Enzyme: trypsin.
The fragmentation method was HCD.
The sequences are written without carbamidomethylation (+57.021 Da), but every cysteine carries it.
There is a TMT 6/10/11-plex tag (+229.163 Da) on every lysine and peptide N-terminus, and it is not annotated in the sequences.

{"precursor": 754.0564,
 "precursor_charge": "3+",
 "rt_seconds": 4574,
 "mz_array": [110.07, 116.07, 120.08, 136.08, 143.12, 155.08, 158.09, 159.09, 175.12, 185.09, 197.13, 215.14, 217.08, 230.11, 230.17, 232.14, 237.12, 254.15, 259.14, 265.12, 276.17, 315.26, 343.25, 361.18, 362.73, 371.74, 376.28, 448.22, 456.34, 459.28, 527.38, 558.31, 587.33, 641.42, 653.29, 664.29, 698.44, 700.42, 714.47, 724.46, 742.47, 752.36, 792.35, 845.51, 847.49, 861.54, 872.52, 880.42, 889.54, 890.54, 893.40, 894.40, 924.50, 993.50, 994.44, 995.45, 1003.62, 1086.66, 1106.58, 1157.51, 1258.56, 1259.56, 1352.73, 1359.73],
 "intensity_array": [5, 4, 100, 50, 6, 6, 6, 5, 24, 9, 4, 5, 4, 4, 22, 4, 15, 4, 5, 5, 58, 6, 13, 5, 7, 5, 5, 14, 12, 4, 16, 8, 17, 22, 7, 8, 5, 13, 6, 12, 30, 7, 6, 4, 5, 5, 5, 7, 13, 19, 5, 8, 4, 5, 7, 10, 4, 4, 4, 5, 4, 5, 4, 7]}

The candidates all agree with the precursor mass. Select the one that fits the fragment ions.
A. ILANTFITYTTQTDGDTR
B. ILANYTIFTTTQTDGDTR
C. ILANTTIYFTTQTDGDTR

Chosen: A (ILANTFITYTTQTDGDTR). Totals of matched b and y ions: 15 for A, 11 for B and 12 for C.

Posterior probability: 99%
Matched peaks: {"120.08": "immonium F", "136.08": "immonium Y", "158.09": "y1-NH3", "175.12": "y1", "197.13": "internal-IT-H2O", "215.14": "internal-IT", "217.08": "internal-TD", "230.11": "internal-TQ", "230.17": "whole tag", "237.12": "internal-TY-CO", "259.14": "y2-NH3", "265.12": "internal-TY", "276.17": "y2", "315.26": "a1", "343.25": "b1", "448.22": "y4", "456.34": "b2", "527.38": "b3", "641.42": "b4", "664.29": "y6", "714.47": "a5", "724.46": "b5-H2O", "742.47": "b5", "792.35": "y7", "861.54": "a6", "889.54": "b6", "893.40": "y8", "994.44": "y9", "1157.51": "y10", "1258.56": "y11", "1259.56": "y11 M+1"}